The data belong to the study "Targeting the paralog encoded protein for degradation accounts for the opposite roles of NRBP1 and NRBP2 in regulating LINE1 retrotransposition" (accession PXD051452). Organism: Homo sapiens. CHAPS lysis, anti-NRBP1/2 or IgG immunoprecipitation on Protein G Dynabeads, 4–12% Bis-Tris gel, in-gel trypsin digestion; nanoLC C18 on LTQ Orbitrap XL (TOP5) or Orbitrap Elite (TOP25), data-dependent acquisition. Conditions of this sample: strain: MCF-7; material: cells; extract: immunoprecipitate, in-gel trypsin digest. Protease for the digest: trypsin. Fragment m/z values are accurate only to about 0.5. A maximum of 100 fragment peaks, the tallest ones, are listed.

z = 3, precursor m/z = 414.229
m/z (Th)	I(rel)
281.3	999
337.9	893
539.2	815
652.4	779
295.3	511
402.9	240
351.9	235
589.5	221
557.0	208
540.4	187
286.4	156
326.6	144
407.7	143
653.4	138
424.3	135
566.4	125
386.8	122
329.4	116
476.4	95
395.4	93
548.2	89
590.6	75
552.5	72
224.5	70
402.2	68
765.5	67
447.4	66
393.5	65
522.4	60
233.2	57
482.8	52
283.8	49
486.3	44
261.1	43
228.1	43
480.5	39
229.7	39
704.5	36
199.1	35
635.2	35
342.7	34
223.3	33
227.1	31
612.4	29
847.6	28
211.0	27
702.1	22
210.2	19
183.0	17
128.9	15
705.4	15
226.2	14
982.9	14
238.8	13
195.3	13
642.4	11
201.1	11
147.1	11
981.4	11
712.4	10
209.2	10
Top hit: HKPLLIDM[Dioxidation]NK (highly likely, 90%)
Monoisotopic mass: 1239.6645 Da
Intensity explained: 47%
Backbone bonds with an ion: 6 of 9
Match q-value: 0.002
Protein: Plectin (PLEC, Q15149)
Protein positions: 337-346
Species: Homo sapiens
Ion assignments: b5-H2O^2+ = 286.4, b5^2+ = 295.3, y5^2+ = 326.6, b6^2+ = 351.9, y3 = 424.3, b4 = 476.4, y4 = 539.2, y4 isotope = 540.4, b9^2+ = 548.2, y9^2+ = 552.5, b5 = 589.5, b5 isotope = 590.6, y5 = 652.4, y5 isotope = 653.4, y6 = 765.5